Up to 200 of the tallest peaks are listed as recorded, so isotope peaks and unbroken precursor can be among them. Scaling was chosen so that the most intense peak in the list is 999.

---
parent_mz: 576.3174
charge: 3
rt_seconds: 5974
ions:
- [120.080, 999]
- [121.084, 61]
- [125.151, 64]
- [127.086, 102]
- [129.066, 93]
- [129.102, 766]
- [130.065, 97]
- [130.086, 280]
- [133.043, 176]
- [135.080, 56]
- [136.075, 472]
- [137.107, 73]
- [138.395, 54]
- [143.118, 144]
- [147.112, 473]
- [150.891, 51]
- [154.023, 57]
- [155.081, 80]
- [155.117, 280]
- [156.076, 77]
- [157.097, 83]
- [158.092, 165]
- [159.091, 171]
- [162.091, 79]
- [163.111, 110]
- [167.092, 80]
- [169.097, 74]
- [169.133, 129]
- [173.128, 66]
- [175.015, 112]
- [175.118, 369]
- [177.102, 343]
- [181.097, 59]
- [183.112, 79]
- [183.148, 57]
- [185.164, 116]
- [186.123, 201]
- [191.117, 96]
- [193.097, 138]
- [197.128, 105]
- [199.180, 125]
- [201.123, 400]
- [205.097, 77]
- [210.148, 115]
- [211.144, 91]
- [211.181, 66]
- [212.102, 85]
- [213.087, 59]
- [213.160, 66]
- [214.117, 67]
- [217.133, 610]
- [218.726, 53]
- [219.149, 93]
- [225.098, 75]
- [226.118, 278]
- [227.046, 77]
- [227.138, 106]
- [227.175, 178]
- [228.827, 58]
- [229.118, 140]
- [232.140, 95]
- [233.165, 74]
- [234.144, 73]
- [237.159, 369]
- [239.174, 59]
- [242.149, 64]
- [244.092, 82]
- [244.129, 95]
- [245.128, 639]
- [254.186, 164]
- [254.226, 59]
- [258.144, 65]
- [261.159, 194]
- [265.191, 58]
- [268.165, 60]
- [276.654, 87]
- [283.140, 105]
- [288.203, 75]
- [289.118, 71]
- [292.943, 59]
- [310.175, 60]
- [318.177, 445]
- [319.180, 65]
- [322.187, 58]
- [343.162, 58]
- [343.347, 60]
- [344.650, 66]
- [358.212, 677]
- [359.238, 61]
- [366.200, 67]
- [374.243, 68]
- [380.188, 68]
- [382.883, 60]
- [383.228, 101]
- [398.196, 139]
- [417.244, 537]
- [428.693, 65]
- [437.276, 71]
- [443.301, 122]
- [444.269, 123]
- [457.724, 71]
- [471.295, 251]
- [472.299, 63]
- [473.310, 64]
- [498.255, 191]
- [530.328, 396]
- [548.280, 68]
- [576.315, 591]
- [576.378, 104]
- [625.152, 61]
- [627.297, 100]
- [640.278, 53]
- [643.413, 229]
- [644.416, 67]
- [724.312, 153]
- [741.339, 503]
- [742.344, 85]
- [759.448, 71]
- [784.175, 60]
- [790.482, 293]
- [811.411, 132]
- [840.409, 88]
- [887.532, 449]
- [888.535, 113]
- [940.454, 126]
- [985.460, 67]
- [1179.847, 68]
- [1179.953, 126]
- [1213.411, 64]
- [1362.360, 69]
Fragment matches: 147.112 is y1 +K, 318.177 is y3 +GN, 417.244 is y4 +V, 530.328 is y5 +L, 643.413 is y6 +L, 790.482 is y7 +F, 887.532 is y8 +P, 444.269 is y8²⁺, 254.186 is b2 +(+26)-VK, 383.228 is b3 +E, 498.255 is b4 +D, 627.297 is b5 +E, 741.339 is b6 +N, 840.409 is b7 +V, 129.102 is y1-H2O, 130.086 is y1-NH3, 244.129 is y2-NH3, 237.159 is b2-NH3, 366.200 is b3-NH3, 183.112 is b3-H2O²⁺, 724.312 is b6-NH3, 576.315 is prec³⁺, 343.162 is int. ENV, 358.212 is int. PFL, 374.243 is int. FLL, 471.295 is int. PFLL, 473.310 is int. FLLV, 120.080 is F immonium, 121.084 is F immonium iso1, 319.180 is y3 iso1, 472.299 is int. PFLL iso1, 644.416 is y6 iso1, 742.344 is b6 iso1, 888.535 is y8 iso1
Candidates, best first: {"(+26)-VKEDENVPFLLVGNK": "very likely"}
Precursor mass error: +0.1 ppm | Matched intensity: 45% | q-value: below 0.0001 | Organism: Homo sapiens | Residues whose order the peaks leave open: V1-K2, G13-N14

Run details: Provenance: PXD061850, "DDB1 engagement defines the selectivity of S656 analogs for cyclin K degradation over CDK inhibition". Sample: Homo sapiens. The sample: strain: OCI-AML5; material: cells. Protease: trypsin. MS2 spectra: HCD, acquired on Q Exactive HF.